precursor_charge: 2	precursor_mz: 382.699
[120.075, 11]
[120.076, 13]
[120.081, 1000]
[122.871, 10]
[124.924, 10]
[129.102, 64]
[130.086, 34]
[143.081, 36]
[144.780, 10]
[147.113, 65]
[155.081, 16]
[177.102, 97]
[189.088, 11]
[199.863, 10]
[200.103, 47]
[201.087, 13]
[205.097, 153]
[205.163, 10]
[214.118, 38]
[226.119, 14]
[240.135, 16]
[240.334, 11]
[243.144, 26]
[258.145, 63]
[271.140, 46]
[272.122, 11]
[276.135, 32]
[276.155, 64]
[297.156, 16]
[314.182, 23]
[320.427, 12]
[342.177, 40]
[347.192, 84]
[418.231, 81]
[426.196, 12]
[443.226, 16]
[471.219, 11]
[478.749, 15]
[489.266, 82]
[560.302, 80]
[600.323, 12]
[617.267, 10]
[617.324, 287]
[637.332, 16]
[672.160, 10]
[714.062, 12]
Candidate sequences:
1. FGAAAAEK, probability 0.99
PTMs: none
Chemical formula: C34H53N9O11
Monoisotopic mass: 763.3865 Da
Share of listed intensity explained: 86%
Cleavages seen: 7 of 7
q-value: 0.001
Source protein: Aldehyde dehydrogenase domain-containing protein (AXG93_3825s1230, A0A176W9A7)
Location: 52-59
Organism: Marchantia polymorpha
Measured neutral mass: 763.383 Da
Specificity: one end was not made by the enzyme
Order not fixed by the main ion series: none
Assigned peaks: 147.113 (y1 +K), 276.155 (y2 +E), 347.192 (y3 +A), 418.231 (y4 +A), 489.266 (y5 +A), 560.302 (y6 +A), 617.324 (y7 +G), 205.097 (b2 +FG), 276.135 (b3 +A), 129.102 (y1-18), 130.086 (y1-17), 258.145 (y2-18), 177.102 (a2), 143.081 (AA internal), 200.103 (GAA internal), 201.087 (AE internal), 214.118 (AAA internal), 271.140 (GAAA internal), 272.122 (AAE internal), 120.081 (immonium F)

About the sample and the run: The sample was sourced from Marchantia polymorpha. For digestion, trypsin was used. MS/MS on Orbitrap Exploris 480, fragmentation by HCD.